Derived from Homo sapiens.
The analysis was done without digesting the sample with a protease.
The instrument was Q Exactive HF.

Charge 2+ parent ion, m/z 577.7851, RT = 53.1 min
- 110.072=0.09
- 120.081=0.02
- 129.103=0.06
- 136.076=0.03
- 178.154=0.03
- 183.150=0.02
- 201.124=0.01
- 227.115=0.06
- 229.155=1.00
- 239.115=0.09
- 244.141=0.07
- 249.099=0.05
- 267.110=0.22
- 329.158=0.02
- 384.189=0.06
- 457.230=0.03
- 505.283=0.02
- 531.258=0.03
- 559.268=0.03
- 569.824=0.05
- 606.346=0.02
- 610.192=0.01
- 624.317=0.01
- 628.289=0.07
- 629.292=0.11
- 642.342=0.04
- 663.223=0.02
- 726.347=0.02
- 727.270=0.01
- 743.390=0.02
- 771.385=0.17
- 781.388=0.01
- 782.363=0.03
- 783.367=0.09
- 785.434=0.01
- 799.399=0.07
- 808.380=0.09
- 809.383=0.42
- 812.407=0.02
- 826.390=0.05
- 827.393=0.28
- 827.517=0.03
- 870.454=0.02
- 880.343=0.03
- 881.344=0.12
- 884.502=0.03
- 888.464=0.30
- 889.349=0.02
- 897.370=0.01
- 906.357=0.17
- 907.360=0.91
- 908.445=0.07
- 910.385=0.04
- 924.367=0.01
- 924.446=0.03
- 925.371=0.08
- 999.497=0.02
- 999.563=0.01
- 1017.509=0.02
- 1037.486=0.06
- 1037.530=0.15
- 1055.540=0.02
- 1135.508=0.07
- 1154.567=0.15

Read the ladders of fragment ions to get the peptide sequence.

The precursor appears at m/z 577.7851 with charge 2+; its neutral mass is 1153.556 Da.

y ladder, read from the C-terminal end, beginning with water plus a proton (19.018):
y? 384.189: +365.171 = a gap, not read here
y? 531.258: +147.069 = F
y? 888.464: +357.206 = a gap, not read here
y? 1017.509: +129.045 = E
Difference between MH+ and the last y ion: 137.05 = H

The b series goes from the N-terminus, and its starting value is a proton (1.007):
b2 267.110: +266.103 = a gap, perhaps E + H
b? 624.317: +357.207 = a gap, not read here
b? 771.385: +147.068 = F
b? 908.445: +137.060 = H
b? 1037.486: +129.041 = E
Delta (MH+ - H2O - last b): 99.07 = V

Sequence with mass gaps: HE<357.207>FHEV.

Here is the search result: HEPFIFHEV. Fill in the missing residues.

357.207 Da is PFI, whose residues add up to 357.205.
Whole peptide: calculated 1153.556 Da, measured 1153.556.

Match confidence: almost certain, 99%
Fragment ions: 110.072 = H immonium | 120.081 = F immonium | 239.115 = a2 | 249.099 = b2-H2O | 267.110 = b2 | 384.189 = y3 | 505.283 = int(PFIF) | 531.258 = y4 | 624.317 = b5 | 642.342 = int(PFIFH) | 743.390 = a6 | 771.385 = b6 | 870.454 = y7-H2O | 888.464 = y7 | 908.445 = b7 | 999.497 = y8-H2O | 1017.509 = y8 | 1037.486 = b8 | 1154.567 = parent